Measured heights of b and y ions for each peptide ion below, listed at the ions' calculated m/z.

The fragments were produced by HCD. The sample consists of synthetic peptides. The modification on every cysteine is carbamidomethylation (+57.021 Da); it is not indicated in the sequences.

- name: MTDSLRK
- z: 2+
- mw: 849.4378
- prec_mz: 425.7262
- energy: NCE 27
 m/z (Th)      Int. assignment
  618.357       100        y5
  719.405        99        y6
  360.206        36      y6++
  503.330        36        y4
  233.095        24        b2
  147.113         7        y1
  252.169         6      y4++
  416.298         6        y3
  309.682         5      y5++
  704.340         4        b6
  303.214         3        y2
  348.122         3        b3
  352.673         1      b6++

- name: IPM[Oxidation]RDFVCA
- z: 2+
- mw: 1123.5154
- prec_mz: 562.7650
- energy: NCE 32
 m/z (Th)      Int. assignment
  250.086       100        y2
  506.223        94      y8++
  875.444        58        b7
 1011.439        39        y8
  776.376        21        b6
  914.386        17        y7
  388.692         8      b6++
  438.226         8      b7++
  767.350         6        y6
  211.144         5        b2
  349.154         5        y3
  629.308         4        b5
  518.241         3      b8++
  315.157         3      b5++

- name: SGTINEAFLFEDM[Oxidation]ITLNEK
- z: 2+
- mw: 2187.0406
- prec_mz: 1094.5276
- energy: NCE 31
 m/z (Th)      Int. assignment
 1255.588       100       y10
  604.330        79        y5
  390.198        71        y3
 1108.519        61        y9
 1368.672        61       y11
  246.108        47        b3
 1515.740        44       y12
  503.282        40        y4
  979.477        40        y8
  602.278        34        b6
  820.384        28        b8
 1586.777        26       y13
  864.450        23        y7
  717.414        23        y6
  673.315        20        b7
  276.155        14        y2
  933.468        12        b9
  473.235        11        b5
  359.193        11        b4
  628.297        10     y10++
  147.113         9        y1
 1080.536         3       b10
 1715.820         3       y14
  145.061         2        b2

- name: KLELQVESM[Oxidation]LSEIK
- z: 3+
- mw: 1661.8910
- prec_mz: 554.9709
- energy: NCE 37
 m/z (Th)      Int. assignment
  612.372       100        b5
  476.271        96        y4
  260.197        88        y2
  484.313        83        b4
  589.356        73        y5
  371.229        70        b3
  147.113        66        y1
  823.423        49        y7
  711.440        48        b6
  242.186        24        b2
  952.466        19        y8
  389.239        19        y3
  306.689        17      b5++
  736.391        17        y6
  356.224        13      b6++
  840.483        11        b7
  927.515         5        b8
  702.358         5     b12++
  368.699         4      y6++
 1051.534         4        y9
  412.215         3      y7++
 1074.550         2        b9
  295.181         1      y5++
  242.660         1      b4++

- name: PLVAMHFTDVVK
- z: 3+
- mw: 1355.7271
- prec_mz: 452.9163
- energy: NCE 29
 m/z (Th)      Int. assignment
  573.802       100     y10++
  630.344        61     y11++
  506.750        57      b9++
  147.113        53        y1
  524.268        46      y9++
  211.144        42        b2
  708.393        40        y6
  423.229        39      y7++
  325.178        26      b6++
  488.750        24      y8++
  561.324        22        y5
  381.250        20        b4
  345.250        18        y3
  845.452        17        y7
  246.181        16        y2
  512.290        13        b5
 1012.492        12        b9
  310.213        11        b3
 1047.529        10        y9
 1111.560         8       b10
  649.349         7        b6
  398.712         7      b7++
  976.492         6        y8
  460.277         5        y4
  556.284         5     b10++
  449.236         3      b8++
  173.128         3      y3++
  796.417         2        b7
  354.700         1      y6++